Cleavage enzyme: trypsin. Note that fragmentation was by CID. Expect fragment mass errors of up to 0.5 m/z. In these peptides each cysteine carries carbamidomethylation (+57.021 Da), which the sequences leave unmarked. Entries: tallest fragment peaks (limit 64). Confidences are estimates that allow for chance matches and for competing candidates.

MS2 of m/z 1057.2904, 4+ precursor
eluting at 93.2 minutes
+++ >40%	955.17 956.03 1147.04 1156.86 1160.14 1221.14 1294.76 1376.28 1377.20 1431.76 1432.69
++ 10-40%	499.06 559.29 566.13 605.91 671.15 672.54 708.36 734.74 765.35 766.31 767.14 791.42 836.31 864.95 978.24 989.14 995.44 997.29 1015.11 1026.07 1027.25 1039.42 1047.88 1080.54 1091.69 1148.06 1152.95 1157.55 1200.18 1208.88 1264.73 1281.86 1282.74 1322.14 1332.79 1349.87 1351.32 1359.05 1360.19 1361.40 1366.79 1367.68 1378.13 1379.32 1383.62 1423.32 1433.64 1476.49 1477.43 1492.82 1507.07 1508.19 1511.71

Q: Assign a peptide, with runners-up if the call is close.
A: KYSVWIGGSILASLSTFQQMWITKQEYDEAGPSIVHR, 99%

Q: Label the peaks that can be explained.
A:
708.36 y_6
765.35 y_7
836.31 y_8
995.44 b_26^3
1015.11 y_17^2
1080.54 y_10 or y_18^2
1091.69 b_10
1208.88 y_20^2
1332.79 y_22^2
1351.32 b_36^3
1366.79 y_36^3
1376.28 y_23^2
1432.69 y_24^2
1476.49 y_25^2
1511.71 y_26^2

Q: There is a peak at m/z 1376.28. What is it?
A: m/z 1376.28 is assigned as y_23^2, that is, the last 23 residues (STFQQMWITKQEYDEAGPSIVHR), charge 2+.

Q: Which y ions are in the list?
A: y6, y7, y8, y17, y20, y22, y23, y24, y25, y26 and y36.